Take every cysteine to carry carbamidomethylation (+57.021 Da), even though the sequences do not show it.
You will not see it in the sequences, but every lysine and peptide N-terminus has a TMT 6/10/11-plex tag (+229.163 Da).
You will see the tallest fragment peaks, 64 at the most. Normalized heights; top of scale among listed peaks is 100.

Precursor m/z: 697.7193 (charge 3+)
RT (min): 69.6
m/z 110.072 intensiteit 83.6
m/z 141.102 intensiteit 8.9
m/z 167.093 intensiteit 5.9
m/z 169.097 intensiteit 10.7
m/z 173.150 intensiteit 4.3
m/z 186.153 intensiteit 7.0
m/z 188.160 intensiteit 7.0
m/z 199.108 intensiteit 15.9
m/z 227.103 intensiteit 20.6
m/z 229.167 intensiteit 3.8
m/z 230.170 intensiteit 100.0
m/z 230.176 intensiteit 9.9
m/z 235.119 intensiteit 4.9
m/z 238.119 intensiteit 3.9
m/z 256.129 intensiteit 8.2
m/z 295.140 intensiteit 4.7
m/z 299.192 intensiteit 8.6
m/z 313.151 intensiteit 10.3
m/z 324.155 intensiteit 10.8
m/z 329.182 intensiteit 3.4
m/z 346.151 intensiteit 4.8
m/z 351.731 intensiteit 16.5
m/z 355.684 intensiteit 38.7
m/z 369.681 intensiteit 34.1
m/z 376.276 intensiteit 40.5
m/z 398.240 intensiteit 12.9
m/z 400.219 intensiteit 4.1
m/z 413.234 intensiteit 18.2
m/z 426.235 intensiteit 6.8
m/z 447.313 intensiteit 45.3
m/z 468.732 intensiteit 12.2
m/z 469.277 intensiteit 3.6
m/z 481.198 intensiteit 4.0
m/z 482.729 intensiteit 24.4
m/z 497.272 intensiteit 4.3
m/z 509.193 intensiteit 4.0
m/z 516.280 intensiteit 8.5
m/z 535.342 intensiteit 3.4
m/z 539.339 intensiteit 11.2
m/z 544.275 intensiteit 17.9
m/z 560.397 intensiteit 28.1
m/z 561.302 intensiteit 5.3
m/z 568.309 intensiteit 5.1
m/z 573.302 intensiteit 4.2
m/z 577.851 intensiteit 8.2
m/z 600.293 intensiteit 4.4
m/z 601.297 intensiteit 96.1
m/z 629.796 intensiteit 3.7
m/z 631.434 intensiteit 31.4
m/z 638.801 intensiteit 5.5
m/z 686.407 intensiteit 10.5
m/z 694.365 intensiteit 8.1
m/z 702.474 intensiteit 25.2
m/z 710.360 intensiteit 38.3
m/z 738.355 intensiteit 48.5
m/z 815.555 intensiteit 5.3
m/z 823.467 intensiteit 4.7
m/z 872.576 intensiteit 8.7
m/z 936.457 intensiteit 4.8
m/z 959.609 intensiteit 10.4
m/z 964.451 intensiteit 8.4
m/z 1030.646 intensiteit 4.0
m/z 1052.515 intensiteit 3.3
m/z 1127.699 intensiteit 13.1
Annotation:
y1+ +K 376.276
y2+ +A 447.313
y3+ +L 560.397
y4+ +A 631.434
y5+ +A 702.474
y6+ +L 815.555
y7+ +G 872.576
y8+ +S 959.609
y9+ +A 1030.646
y10+ +P 1127.699
b1+ +S[Dehydrated] 299.192
b2+ +N 413.234
b3+ +M 544.275
b4+ +G 601.297
b5+ +H 738.355
b5++ 369.681
b7+ +PE 964.451
b7++ 482.729
b11++ 638.801
b11-H2O++ 629.796
a3+ 516.280
a4+ 573.302
a5+ 710.360
a7+ 936.457
int. PA-CO 141.102
int. PA 169.097
int. PE-CO 199.108
int. PE 227.103
int. HP 235.119
int. PAS-H2O 238.119
int. PAS 256.129
int. PASG 313.151
int. PEP 324.155
int. ASGL 329.182
int. PASGL 426.235
int. PASGLA 497.272
H immonium 110.072
cleaved tag 230.170
What it could be:
* S[Dehydrated]NMGHPEPASGLAALAK - 90%
PTMs: dehydration on S1
Elemental formula: C86[13C]8H153N23[15N]2O26S
From protein: Fatty acid synthase (FASN, P49327)
Protein positions: 327-343
Protein's organism: Homo sapiens

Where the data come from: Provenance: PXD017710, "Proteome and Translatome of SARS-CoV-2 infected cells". This sample is of Homo sapiens origin. Sample conditions: run type: fraction series; material: cells; fraction: 7. Digestion was done with trypsin. Acquisition details: instrument Q Exactive HF, fragmentation HCD.